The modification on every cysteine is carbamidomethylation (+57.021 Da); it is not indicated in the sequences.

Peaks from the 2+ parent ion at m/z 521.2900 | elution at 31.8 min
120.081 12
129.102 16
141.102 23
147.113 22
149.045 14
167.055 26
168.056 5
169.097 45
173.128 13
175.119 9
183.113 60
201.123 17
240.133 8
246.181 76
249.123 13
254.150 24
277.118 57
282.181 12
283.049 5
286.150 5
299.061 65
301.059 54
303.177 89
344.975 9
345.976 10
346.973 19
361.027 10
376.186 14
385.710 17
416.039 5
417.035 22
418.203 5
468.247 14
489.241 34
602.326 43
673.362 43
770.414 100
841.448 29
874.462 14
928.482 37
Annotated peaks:
y(1) 175.119
y(2) 303.177
y(3) 418.203
y(4) 489.241
y(5) 602.326
y(6) 673.362
y(7) 770.414
y(7)++ 385.710
y(8) 841.448
y(9) 928.482
b(2) 201.123
y(2)-NH3 286.150
b(2)-H2O 183.113
b(3)-H2O 254.150
a(2) 173.128
internal AP-CO 141.102
internal AP 169.097
internal APA 240.133
internal PAI 282.181
internal PAIAD 468.247
Top candidate: ISAPAIADQR
Confidence in the match: 99%
Next best: nothing close
Modified residues: none | Formula: C44H76N14O15 | Calculated mass: 1040.5615 Da | Matched intensity: 57% | Cleavages seen: 9 of 9 | Stretches of unproven order: none

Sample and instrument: Source organism: Homo sapiens. Tandem mass spectra were obtained by HCD.